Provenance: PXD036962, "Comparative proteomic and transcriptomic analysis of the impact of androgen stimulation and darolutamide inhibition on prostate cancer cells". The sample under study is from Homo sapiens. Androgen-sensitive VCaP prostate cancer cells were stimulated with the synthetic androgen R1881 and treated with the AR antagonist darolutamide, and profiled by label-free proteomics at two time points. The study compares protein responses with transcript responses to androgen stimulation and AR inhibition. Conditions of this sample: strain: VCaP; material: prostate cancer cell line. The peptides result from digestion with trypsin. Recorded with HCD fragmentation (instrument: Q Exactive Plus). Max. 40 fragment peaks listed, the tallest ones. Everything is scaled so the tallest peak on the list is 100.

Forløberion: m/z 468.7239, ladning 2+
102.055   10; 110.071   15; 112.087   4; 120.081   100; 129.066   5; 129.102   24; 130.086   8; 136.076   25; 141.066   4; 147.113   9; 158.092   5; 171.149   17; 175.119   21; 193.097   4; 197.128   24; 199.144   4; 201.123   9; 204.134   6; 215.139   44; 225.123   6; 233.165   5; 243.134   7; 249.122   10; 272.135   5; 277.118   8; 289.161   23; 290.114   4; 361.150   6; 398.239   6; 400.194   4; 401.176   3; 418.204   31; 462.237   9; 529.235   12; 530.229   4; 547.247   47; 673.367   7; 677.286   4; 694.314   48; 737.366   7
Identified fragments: 175.119 = y1 +R; 289.161 = y2 +N; 418.204 = y3 +E; 547.247 = y4 +E; 694.314 = y5 +F; 243.134 = b2 +EL; 158.092 = y1-NH3; 272.135 = y2-NH3; 400.194 = y3-H2O; 401.176 = y3-NH3; 529.235 = y4-H2O; 677.286 = y5-NH3; 225.123 = b2-H2O; 102.055 = a1; 215.139 = a2; 249.122 = int FE-CO; 277.118 = int FE; 112.087 = imm(R-NH3); 120.081 = imm(F)
Interpretation: ELFEENR 99%
Elemental formula: C40H61N11O15
Precursor mass error: -1.7 ppm
Explained intensity: 66%
Cleavages seen: 5 of 6
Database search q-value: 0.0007
Precursor neutral mass: 935.433 Da
Order not fixed by the main ion series: E1-L2